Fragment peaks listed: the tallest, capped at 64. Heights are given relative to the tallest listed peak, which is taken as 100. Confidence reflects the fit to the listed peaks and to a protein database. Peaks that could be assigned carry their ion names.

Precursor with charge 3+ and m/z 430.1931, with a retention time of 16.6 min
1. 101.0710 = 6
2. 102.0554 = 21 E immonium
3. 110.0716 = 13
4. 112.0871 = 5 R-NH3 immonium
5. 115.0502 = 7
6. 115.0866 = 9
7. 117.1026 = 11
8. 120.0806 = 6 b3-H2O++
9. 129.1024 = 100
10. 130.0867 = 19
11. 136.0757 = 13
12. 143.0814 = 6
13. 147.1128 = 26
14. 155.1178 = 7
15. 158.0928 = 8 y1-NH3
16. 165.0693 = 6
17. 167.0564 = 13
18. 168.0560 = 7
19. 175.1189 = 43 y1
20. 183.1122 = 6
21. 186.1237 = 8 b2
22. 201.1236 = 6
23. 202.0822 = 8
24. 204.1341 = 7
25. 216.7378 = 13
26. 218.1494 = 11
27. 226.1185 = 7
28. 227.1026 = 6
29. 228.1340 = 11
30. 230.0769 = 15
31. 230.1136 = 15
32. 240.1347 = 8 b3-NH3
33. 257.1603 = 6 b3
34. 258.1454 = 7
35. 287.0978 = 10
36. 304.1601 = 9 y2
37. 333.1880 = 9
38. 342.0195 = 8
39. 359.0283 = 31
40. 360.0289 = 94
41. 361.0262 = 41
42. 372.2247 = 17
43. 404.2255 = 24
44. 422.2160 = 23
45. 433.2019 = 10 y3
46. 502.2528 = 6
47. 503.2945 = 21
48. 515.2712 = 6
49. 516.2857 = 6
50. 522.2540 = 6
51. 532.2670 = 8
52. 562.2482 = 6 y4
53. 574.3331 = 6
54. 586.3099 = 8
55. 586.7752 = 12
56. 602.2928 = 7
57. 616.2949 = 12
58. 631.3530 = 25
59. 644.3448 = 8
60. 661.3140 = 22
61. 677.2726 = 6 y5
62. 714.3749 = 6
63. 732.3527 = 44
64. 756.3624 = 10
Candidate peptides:
- GKAPEEDEEER (90%)
Formula: C51H81N15O24; Error: -0.3 ppm; Matched intensity: 14%; Protein: Mitochondrial inner membrane m-AAA protease component paraplegin (SPG7, Q9UQ90); Position in protein: 118-128; Organism: Homo sapiens; Residues the ladder does not order: G1-K2, P4-E6

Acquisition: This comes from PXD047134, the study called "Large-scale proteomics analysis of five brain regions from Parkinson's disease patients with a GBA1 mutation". This sample is of Homo sapiens origin. Recorded for this sample: material: brain tissue; clinical group: idiopathic Parkinson's disease. For digestion, trypsin was used. Spectra were acquired by HCD fragmentation; the instrument was Q Exactive HF.